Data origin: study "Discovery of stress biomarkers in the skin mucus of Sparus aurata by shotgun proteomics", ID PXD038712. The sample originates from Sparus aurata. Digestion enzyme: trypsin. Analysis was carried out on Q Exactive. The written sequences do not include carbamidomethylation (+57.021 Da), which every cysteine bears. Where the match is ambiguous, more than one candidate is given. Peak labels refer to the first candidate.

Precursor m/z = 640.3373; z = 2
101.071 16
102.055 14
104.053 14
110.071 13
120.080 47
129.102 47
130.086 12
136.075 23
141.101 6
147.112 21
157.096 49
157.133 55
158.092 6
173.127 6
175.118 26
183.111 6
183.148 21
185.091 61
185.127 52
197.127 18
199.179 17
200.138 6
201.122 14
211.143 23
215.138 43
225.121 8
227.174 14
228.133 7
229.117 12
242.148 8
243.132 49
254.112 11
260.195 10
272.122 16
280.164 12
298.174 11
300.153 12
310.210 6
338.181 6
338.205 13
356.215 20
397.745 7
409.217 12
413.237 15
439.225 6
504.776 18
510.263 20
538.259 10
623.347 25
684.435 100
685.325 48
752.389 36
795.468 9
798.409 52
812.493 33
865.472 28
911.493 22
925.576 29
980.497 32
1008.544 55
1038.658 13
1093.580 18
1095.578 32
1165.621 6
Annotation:
y1 175.118
y3 409.217
y4 538.259
y5 685.325
y6 798.409
y7 911.493
y8 1008.544
y8(2+) 504.776
y9 1095.578
b2 185.091
b3 272.122
y1-NH3 158.092
b3-H2O 254.112
a2 157.096
int SPL-H2O 280.164
int SPL 298.174
immonium E 102.055
immonium F 120.080
Peptide call: SPSPLIFESFR - 99%
Mods: none | Molecular formula: C60H90N14O17 | Precursor mass error: -0.6 ppm | From protein: Connector enhancer of kinase suppressor of Ras 1 (cnksr1, A0A671VAN0) | Residues: 418-428 | Stretches of unproven order: S1-P2, S9-F10
Likely also present: ELLLQPVIISR, 2+, precursor 640.90. Ions: b2 243.132, b3 356.215, y6 684.435, y7 812.493, y8 925.576, y9 1038.658